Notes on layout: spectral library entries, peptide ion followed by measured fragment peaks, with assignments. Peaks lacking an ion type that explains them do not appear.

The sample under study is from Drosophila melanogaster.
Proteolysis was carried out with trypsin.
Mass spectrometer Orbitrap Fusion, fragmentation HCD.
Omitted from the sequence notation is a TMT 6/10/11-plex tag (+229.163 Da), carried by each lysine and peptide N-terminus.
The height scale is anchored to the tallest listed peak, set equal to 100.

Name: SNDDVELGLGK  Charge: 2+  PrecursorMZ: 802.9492
230.170 [100] [intact tag] 289.207 [6] [a1] 317.202 [11] [b1] 376.275 [28] [y1] 431.244 [7] [b2]
433.297 [32] [y2] 546.271 [33] [b3] 546.381 [11] [y3] 603.402 [41] [y4] 661.299 [70] [b4]
716.486 [25] [y5] 732.372 [4] [a5] 760.367 [18] [b5] 793.943 [10] [parent-H2O++] 827.518 [4] [y6-H2O]
845.529 [17] [y6] 861.414 [10] [a6] 871.399 [4] [b6-H2O] 889.409 [43] [b6] 944.597 [19] [y7]
974.499 [4] [a7] 1002.493 [18] [b7] 1059.516 [22] [b8] 1059.622 [13] [y8] 1144.605 [4] [a9]
1172.599 [8] [b9] 1229.621 [4] [b10] 1288.696 [3] [y10]
Confidence in the match: almost certain

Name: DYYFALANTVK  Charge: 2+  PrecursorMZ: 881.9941
120.081 [5] [immonium F] 136.076 [4] [immonium Y] 230.170 [100] [intact tag] 317.202 [10] [a1] 345.196 [56] [b1]
376.275 [71] [y1] 382.176 [3] [internal YFA] 475.343 [20] [y2] 480.265 [25] [a2] 508.260 [46] [b2]
576.391 [18] [y3] 643.328 [22] [a3] 671.323 [55] [b3] 673.407 [4] [y4-NH3] 690.434 [23] [y4]
761.471 [33] [y5] 790.396 [17] [a4] 818.391 [52] [b4] 861.433 [8] [a5] 872.986 [4] [parent-H2O++]
873.480 [6] [parent-NH3++] 874.555 [17] [y6] 889.428 [67] [b5] 945.592 [18] [y7] 974.516 [6] [a6]
1002.512 [36] [b6] 1073.549 [22] [b7] 1092.660 [14] [y8] 1187.590 [12] [b8] 1255.724 [6] [y9]
1270.631 [3] [b9-H2O] 1288.640 [6] [b9] 1369.697 [2] [b10-H2O] 1418.787 [4] [y10]
Confidence in the match: almost certain

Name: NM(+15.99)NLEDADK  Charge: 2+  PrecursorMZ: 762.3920
230.170 [41] [intact tag] 316.218 [15] [a1] 344.213 [16] [b1] 376.275 [41] [y1] 427.250 [5] [b2-CH4SO]
491.248 [2] [b2] 491.302 [6] [y2] 541.293 [10] [b3-CH4SO] 562.339 [26] [y3] 605.291 [3] [b3]
654.377 [6] [b4-CH4SO] 677.366 [10] [y4] 690.380 [2] [a4] 718.375 [1] [b4] 730.393 [100] [parent-CH4SO++]
753.880 [2] [parent-NH3++] 783.420 [8] [b5-CH4SO] 788.399 [2] [y5-H2O] 806.409 [8] [y5] 898.447 [21] [b6-CH4SO]
919.493 [5] [y6] 962.445 [4] [b6] 969.484 [3] [b7-CH4SO] 1016.510 [1] [y7-NH3] 1033.536 [6] [y7]
1084.510 [15] [b8-CH4SO] 1116.573 [6] [y8-CH4SO] 1148.508 [2] [b8]
Confidence in the match: almost certain